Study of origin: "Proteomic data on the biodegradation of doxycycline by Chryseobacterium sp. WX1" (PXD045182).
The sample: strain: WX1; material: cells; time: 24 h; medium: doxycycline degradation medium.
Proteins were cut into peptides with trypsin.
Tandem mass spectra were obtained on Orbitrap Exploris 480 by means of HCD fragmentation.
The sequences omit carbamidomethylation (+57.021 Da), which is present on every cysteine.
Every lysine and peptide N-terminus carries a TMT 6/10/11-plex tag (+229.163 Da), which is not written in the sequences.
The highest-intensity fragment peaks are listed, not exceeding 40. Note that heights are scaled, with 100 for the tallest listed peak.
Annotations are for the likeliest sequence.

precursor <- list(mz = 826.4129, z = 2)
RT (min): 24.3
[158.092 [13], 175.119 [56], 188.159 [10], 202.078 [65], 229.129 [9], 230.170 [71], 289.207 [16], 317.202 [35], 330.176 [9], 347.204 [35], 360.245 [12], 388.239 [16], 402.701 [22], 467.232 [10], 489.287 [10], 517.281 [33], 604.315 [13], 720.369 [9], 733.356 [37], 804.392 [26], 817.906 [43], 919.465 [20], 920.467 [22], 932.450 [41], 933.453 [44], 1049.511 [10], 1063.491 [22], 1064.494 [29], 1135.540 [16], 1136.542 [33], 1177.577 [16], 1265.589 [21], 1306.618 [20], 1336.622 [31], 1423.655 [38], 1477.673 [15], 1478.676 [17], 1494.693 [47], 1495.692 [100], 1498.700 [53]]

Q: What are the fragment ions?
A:
- y(1), 175.119
- y(3), 347.204
- y(6), 720.369
- y(8), 919.465
- y(10), 1135.540
- b(1), 317.202
- b(2), 388.239
- b(3), 517.281
- b(4), 604.315
- b(5), 733.356
- b(6), 804.392
- b(7), 932.450
- b(8), 1063.491
- y(1)-NH3, 158.092
- y(2)-NH3, 229.129
- y(3)-NH3, 330.176
- a(1), 289.207
- a(2), 360.245
- a(3), 489.287
- cleaved tag, 230.170
- y(8) iso1, 920.467
- b(7) iso1, 933.453
- b(8) iso1, 1064.494

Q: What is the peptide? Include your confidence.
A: SAESEAQMLETAR [high, 99%]